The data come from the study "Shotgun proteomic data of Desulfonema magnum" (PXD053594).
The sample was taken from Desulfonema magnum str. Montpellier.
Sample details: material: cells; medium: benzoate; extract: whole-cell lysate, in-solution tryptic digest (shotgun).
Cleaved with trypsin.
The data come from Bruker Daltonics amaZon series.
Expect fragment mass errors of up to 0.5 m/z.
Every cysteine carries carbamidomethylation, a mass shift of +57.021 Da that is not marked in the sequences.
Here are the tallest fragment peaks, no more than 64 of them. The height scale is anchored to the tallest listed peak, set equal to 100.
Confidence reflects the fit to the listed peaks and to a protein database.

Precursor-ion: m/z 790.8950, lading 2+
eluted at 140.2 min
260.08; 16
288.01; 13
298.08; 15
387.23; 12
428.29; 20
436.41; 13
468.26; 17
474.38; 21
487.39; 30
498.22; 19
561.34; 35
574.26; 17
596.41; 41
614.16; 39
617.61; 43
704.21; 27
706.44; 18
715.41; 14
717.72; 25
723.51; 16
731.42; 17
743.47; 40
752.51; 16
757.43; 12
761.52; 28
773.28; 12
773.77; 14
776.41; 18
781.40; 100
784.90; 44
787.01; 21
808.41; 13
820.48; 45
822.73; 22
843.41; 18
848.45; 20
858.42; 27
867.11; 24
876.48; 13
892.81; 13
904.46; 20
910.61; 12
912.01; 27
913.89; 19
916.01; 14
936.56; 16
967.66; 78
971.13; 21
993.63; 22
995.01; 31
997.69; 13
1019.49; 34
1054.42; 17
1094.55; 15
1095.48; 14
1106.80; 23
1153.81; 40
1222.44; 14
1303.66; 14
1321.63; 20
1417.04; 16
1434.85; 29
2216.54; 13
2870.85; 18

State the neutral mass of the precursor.
It comes to 1579.775 Da, via (m/z − 1.00728) × 2.

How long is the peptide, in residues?
14 residues.

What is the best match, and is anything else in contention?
{"NEALSVFDMSQVIK": "high, 99%"}

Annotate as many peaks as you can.
m/z 487.39: y4
m/z 820.48: y7
m/z 967.66: y8
m/z 1153.81: y10
m/z 428.29: b4
m/z 761.52: b7
m/z 876.48: b8
m/z 1094.55: b10
m/z 1321.63: b12
m/z 1434.85: b13
m/z 298.08: b3-NH3
m/z 498.22: b5-NH3
m/z 596.41: b6-H2O
m/z 743.47: b7-H2O
m/z 1303.66: b12-H2O
m/z 781.40: prec-H2O 2+

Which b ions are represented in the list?
b4, b7, b8, b10, b12 and b13.

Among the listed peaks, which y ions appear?
y4, y7, y8 and y10.

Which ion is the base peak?
The signal at m/z 781.40 corresponds to prec-H2O 2+, namely the whole peptide after loss of water.

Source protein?
Tellurite resistance protein, TerB-like (dnm_044350, A0A975BNX9), residues 59 to 72.